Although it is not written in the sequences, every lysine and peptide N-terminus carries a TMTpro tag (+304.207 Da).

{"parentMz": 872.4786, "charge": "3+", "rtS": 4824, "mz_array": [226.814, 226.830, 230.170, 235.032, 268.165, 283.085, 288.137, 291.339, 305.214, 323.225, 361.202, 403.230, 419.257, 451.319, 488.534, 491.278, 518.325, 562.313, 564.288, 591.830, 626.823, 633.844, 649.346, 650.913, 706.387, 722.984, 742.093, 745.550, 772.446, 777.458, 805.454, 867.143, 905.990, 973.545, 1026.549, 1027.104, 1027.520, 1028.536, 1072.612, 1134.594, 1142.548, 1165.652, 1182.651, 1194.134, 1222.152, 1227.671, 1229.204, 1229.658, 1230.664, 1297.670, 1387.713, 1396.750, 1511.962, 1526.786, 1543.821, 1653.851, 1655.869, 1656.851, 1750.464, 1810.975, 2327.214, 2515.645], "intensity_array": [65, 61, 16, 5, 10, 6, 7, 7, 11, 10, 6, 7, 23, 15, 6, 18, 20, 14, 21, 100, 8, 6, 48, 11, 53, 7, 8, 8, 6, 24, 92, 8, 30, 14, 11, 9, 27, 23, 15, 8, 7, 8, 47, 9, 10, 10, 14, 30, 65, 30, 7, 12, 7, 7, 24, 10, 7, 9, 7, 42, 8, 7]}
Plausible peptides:
1. NVMGVPAVFVN[Deamidated]GKEFGQGR [near certain]
Formula: C105[13C]14H189N27[15N]4O32S
Calculated monoisotopic mass: 2614.4187 Da
Error: -1.8 ppm
Share of listed intensity explained: 52%
Cleavages seen: 10 of 18
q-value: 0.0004
Precursor neutral mass: 2614.414 Da
Order taken from the database: M3-G4, P6-A7, G12-E14, F15-R19
Explained peaks: 591.830 = y8^2, 805.454 = b5, 706.387 = b4, 649.346 = y9^2, 1182.651 = y8, 1810.975 = y14, 905.990 = y14^2, 1297.670 = y9, 1543.821 = y11, 777.458 = a5, 419.257 = b1, 564.288 = y5, 518.325 = b2, 1072.612 = b8, 973.545 = b7, 1396.750 = y10, 305.214 = cleaved tag, 268.165 = int. VPA, 1526.786 = y11-NH3, 288.137 = int. VMG

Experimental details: Protein cleavage by trypsin. Instrument for these spectra: Orbitrap Fusion Lumos.